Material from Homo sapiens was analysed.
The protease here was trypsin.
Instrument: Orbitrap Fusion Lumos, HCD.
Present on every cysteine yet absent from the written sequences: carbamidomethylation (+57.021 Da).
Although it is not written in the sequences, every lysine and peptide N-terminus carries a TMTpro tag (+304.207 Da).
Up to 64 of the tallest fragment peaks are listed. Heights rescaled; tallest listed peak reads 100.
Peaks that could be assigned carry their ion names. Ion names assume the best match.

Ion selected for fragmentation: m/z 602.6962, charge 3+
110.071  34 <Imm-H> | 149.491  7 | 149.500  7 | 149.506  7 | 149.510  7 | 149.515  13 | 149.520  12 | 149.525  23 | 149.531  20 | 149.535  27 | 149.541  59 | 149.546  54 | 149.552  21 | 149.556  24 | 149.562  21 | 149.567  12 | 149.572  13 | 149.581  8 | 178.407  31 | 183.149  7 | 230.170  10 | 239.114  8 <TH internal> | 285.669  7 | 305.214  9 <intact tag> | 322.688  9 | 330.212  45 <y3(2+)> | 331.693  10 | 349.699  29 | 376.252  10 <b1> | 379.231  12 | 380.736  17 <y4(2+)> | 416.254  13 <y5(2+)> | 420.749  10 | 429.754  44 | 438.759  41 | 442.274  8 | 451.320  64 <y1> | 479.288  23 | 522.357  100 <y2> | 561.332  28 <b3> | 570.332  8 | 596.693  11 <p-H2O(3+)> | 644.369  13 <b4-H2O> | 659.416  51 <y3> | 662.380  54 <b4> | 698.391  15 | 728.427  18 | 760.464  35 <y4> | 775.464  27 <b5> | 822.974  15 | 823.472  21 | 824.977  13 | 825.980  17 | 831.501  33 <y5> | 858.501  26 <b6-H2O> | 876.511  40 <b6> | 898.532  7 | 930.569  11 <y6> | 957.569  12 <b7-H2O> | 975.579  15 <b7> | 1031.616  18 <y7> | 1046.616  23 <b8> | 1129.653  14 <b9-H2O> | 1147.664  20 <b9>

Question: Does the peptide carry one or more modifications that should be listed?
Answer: No modification to report.

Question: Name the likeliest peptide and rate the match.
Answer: AGQTITVATHAK
Match probability: 0.99

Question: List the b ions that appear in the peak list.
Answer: b1, b3, b4, b5, b6, b7, b8 and b9.

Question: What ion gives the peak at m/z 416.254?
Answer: The signal at m/z 416.254 corresponds to y5(2+), namely the last 5 residues (ATHAK), charge 2+.

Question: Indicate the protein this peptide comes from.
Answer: Nuclear factor related to kappa-B-binding protein (NFRKB, Q6P4R8), residues 1101 to 1112.